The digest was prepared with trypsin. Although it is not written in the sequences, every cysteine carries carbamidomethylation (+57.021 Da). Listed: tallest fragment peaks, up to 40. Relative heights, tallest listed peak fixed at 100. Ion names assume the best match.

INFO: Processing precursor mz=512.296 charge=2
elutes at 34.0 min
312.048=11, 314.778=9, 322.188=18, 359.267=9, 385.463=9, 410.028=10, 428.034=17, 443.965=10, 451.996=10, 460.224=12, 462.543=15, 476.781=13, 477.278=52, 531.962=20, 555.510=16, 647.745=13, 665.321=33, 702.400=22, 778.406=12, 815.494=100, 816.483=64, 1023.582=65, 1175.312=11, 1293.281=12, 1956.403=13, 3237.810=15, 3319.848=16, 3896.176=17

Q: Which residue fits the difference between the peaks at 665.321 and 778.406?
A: The residue matching the gap of 113.085 is leucine or isoleucine (L/I), residue mass 113.084.

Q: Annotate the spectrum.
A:
ion	m/z
y3 +IVK	359.267
y6 +DEV	702.400
y7 +L	815.494
y8^2 +H	476.781
b3 +AHL	322.188
b6 +DEV	665.321
b7 +I	778.406
prec	1023.582

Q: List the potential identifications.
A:
1. AHLDEVIVK: confident, 99%

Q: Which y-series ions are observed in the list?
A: y3, y6, y7 and y8.

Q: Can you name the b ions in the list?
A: b3, b6 and b7.